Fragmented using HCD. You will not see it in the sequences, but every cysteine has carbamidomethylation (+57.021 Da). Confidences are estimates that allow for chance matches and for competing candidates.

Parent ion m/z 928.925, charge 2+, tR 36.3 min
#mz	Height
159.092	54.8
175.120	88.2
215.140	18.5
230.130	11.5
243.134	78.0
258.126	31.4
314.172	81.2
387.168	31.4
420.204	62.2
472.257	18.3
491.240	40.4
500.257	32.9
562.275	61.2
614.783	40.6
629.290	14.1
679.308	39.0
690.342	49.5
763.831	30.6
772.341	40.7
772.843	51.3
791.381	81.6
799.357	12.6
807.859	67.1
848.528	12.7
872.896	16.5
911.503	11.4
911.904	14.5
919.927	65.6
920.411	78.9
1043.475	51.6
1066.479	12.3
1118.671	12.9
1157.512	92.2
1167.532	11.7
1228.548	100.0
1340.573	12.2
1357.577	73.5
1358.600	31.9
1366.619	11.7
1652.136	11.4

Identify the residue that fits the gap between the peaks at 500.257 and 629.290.
The gap equals 129.033 and corresponds to glutamate (E), which has a residue mass of 129.043.

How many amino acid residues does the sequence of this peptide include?
Length: 17 residues.

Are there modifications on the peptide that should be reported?
None.

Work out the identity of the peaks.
{"175.120": "y(1) +R", "420.204": "y(4) +GGM", "491.240": "y(5) +A", "562.275": "y(6) +A", "690.342": "y(7) +Q", "791.381": "y(8) +T", "1043.475": "y(10) +DH", "1157.512": "y(11) +N", "1228.548": "y(12) +A", "614.783": "y(12)^2", "1357.577": "y(13) +E", "679.308": "y(13)^2", "772.341": "y(14)^2 +W", "807.859": "y(15)^2 +A", "243.134": "b(2) +LE", "314.172": "b(3) +A", "500.257": "b(4) +W", "629.290": "b(5) +E", "1066.479": "b(9)", "1366.619": "b(12) +TQA", "1340.573": "y(13)-17", "763.831": "y(14)-17^2", "799.357": "y(15)-17^2", "215.140": "a(2)", "472.257": "a(4)", "919.927": "prec-18^2", "920.411": "prec-17^2", "230.130": "internal-AW-28", "258.126": "internal-AW", "387.168": "internal-EAW", "159.092": "imm(W)", "772.843": "y(14)^2 M+1"}

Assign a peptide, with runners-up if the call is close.
LEAWEANDHTQAAGGMR, almost certain, 99%

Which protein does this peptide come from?
Serine/threonine-protein phosphatase 6 regulatory subunit 2 (PPP6R2, O75170), residues 457 to 473.

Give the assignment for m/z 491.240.
At m/z 491.240: y(5), corresponding to the last 5 residues (AGGMR), charge 1+.

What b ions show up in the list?
b2, b3, b4, b5, b9 and b12.